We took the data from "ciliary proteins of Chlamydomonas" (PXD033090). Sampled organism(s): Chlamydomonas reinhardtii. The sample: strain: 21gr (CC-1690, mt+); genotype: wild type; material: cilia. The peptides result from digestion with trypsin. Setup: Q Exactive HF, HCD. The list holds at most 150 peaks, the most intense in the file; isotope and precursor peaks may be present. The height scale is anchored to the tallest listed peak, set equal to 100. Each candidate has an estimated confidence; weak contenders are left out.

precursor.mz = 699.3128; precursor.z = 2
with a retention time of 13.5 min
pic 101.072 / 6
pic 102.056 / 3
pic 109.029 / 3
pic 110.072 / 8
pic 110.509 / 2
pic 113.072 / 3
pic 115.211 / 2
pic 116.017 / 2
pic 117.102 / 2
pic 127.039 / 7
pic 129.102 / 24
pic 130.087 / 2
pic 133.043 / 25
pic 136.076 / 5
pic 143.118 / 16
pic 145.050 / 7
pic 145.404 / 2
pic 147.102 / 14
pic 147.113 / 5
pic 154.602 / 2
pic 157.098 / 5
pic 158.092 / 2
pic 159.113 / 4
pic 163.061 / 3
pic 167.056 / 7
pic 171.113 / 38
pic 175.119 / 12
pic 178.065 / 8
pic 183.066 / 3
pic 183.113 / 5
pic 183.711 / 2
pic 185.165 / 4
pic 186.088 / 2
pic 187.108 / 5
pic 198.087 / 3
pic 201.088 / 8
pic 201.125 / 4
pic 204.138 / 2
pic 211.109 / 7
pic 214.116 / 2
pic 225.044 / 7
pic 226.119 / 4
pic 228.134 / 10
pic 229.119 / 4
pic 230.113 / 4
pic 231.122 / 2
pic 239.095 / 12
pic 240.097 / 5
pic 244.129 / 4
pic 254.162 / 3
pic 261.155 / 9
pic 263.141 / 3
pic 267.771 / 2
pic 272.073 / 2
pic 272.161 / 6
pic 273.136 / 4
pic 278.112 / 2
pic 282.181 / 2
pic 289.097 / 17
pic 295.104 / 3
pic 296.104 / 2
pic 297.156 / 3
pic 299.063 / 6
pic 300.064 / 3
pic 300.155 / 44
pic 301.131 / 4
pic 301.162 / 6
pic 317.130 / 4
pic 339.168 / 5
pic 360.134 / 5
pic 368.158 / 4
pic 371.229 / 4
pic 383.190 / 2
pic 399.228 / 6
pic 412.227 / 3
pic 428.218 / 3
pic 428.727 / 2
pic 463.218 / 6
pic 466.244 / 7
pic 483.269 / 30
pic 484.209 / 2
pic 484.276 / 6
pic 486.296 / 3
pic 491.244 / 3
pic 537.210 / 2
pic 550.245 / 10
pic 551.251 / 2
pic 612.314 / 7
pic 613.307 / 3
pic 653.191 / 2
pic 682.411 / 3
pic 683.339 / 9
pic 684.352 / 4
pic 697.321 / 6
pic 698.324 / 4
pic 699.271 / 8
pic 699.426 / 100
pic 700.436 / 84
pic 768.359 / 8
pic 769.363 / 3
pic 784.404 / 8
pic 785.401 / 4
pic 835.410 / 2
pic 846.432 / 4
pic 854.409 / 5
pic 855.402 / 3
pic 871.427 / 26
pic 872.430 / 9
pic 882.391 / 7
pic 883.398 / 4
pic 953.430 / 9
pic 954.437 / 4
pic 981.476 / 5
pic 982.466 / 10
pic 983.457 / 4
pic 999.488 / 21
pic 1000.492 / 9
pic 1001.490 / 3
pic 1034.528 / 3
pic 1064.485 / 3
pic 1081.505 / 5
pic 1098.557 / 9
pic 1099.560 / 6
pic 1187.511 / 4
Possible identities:
#1 GVC[Carbamidomethyl]QANAFSSDNK: 0.99
Molecular formula: C56H88N18O22S; Calculated monoisotopic mass: 1396.6041 Da; Cleavages seen: 10 of 12; Organism: Chlamydomonas reinhardtii; Observed mass: 1396.611 Da
Peak assignments: 133.043 is immonium C(cam), 129.102 is a2, 550.245 is y5, 261.155 is y2, 953.430 is y9, 768.359 is y7, 882.391 is y8, 697.321 is y6, 101.072 is immonium Q, 463.218 is y4, 157.098 is b2, 147.113 is y1, 1081.505 is y10, 883.398 is y8 13C, 317.130 is b3, 698.324 is y6 13C, 954.437 is y9 13C, 244.129 is y2-NH3, 1064.485 is y10-NH3, 769.363 is y7 13C, 551.251 is y5 13C, 130.087 is y1-NH3